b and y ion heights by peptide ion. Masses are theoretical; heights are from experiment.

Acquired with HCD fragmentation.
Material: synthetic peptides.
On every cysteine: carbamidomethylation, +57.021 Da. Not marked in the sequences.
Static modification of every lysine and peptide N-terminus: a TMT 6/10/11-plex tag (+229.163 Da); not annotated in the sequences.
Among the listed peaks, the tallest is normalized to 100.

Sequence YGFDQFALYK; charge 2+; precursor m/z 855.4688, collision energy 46
376.276 39 y_1
393.234 43 b_1
450.255 46 b_2
539.339 25 y_2
597.323 20 b_3
652.423 8 y_3
712.350 100 b_4
723.460 6 y_4
840.409 34 b_5
870.529 2 y_5
987.477 13 b_6
1058.514 5 b_7

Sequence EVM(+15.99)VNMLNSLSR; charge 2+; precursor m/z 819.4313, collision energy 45
175.119 80 y_1
262.151 14 y_2
345.201 13 y_6++
359.213 100 b_1
375.235 13 y_3
458.281 44 b_2
462.267 9 y_4
576.310 8 y_5
605.317 14 b_3
689.394 11 y_6
704.385 5 b_4
818.428 9 b_5
820.435 8 y_7
934.477 8 y_8
1033.546 8 y_9

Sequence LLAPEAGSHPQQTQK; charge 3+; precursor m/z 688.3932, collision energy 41
343.254 48 b_1
376.276 35 y_1
456.338 63 b_2
479.780 5 y_6++
504.334 25 y_2
527.375 100 b_3
553.314 2 b_9++
605.382 38 y_3
624.428 2 b_4
655.854 1 y_10++
665.869 2 b_11++
733.441 28 y_4
753.471 24 b_5
768.902 2 y_12++
804.421 3 y_13++
824.508 11 b_6
861.499 10 y_5
881.529 17 b_7
958.552 38 y_6
968.561 21 b_8
1105.620 3 b_9

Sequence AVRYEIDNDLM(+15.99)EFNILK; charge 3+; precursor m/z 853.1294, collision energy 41
278.692 4 b_3++
301.207 7 b_1
376.276 53 y_1
400.276 5 b_2
424.745 12 b_5++
481.287 3 b_6++
489.360 49 y_2
538.801 43 b_7++
556.377 3 b_3
595.822 8 b_8++
602.444 15 y_3
653.335 100 b_9++
709.878 18 b_10++
716.487 16 y_4
783.395 4 b_11++
847.917 2 b_12++
848.483 5 b_5
863.555 8 y_5
961.567 2 b_6
992.598 4 y_6
1076.594 13 b_7
1190.637 2 b_8
1305.664 18 b_9
1418.748 3 b_10

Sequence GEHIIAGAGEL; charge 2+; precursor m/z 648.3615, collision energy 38
132.102 4 y_1
261.145 1 y_2
318.166 2 y_3
390.234 23 b_5++
416.234 11 b_2
425.753 18 b_6++
446.225 1 y_5
454.264 27 b_7++
489.782 6 b_8++
517.262 2 y_6
518.293 6 b_9++
553.293 100 b_3
582.814 2 b_10++
666.377 44 b_4
779.461 14 b_5
850.498 6 b_6
907.520 4 b_7
978.557 2 b_8
1035.578 2 b_9

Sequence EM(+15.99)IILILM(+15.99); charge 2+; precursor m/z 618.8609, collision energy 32
166.053 50 y_1
279.137 47 y_2
359.213 1 b_1
392.221 3 y_3
505.305 1 y_4
506.248 6 b_2
619.332 29 b_3
732.416 48 b_4
845.500 100 b_5
958.584 64 b_6
1071.669 12 b_7

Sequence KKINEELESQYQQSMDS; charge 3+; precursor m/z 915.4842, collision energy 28
106.050 2 y_1
221.077 34 y_2
294.218 1 b_1++
352.117 18 y_3
439.149 15 y_4
472.847 3 b_2++
529.389 4 b_3++
567.208 21 y_5
586.410 5 b_4++
587.428 2 b_1
650.931 11 b_5++
695.266 8 y_6
715.453 25 b_6++
771.995 23 b_7++
836.516 65 b_8++
858.330 6 y_7
880.032 29 b_9++
944.061 99 b_10++
1025.593 87 b_11++
1057.770 1 b_3
1073.420 1 y_9
1089.622 100 b_12++
1153.652 47 b_13++
1197.168 17 b_14++
1262.688 2 b_15++
1429.898 1 b_6

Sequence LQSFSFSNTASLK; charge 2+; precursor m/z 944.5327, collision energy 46
343.254 100 b_1
376.276 52 y_1
471.313 76 b_2
489.360 15 y_2
558.345 48 b_3
576.392 17 y_3
647.429 9 y_4
705.413 23 b_4
748.477 5 y_5
792.445 24 b_5
862.520 2 y_6
939.514 5 b_6
949.552 3 y_7
1026.546 4 b_7
1140.589 5 b_8

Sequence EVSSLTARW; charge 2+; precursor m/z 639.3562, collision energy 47
205.097 18 y_1
359.213 90 b_1
361.198 8 y_2
432.235 9 y_3
458.281 42 b_2
533.283 5 y_4
537.311 4 b_8++
545.313 53 b_3
632.345 100 b_4
646.367 3 y_5
745.429 26 b_5
820.431 6 y_7
846.477 9 b_6
919.500 12 y_8